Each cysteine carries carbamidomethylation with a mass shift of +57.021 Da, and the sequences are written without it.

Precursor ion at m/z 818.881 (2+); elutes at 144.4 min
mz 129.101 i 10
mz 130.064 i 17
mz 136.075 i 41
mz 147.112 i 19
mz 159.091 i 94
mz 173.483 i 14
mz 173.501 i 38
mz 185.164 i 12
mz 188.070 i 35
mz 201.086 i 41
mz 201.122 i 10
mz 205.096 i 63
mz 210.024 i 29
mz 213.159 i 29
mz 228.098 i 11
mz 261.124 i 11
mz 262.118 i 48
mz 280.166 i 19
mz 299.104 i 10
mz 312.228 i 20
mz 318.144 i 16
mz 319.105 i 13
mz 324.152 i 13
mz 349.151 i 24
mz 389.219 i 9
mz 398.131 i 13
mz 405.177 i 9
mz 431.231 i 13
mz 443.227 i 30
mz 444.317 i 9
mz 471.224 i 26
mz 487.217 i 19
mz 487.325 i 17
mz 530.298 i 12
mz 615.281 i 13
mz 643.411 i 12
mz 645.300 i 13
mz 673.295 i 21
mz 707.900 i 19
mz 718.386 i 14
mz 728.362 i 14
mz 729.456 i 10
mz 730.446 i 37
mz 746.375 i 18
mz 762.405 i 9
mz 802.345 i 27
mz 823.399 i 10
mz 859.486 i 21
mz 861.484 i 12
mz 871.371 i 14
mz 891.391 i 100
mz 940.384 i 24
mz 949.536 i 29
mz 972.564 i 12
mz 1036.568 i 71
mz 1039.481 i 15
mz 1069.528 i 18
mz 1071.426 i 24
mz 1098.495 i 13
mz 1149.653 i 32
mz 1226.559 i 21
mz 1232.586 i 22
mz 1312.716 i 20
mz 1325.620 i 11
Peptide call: VGPYISEPPEYWEA - 0.90
Modified residues: none
Molecular formula: C78H105N15O24
Calculated monoisotopic mass: 1635.7457 Da
Bonds covered: 4 of 13
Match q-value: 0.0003
Peak identities:
a2: 129.101
immonium Y: 136.075
immonium W: 159.091
y2-H2O: 201.086
internal-GPY: 318.144
y3: 405.177
internal-GPYI: 431.231
internal-PPEY: 487.217
b5: 530.298
internal-PPEYW: 673.295
b7-H2O: 728.362
b7: 746.375
internal-PPEYWE: 802.345
y7: 891.391
b10: 1069.528
b11: 1232.586
Likely interfering peptide: EPVYLSGYGVELAIK/2 at m/z 819.44, with y1 147.112, y4 444.317, y7 729.456, y9 949.536, y10 1036.568, y11 1149.653, y12 1312.716

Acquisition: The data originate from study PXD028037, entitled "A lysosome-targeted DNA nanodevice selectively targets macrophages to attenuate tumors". This one is from Mus musculus. The sample was digested using trypsin. Fragment spectra were generated by HCD and measured on Orbitrap Fusion Lumos.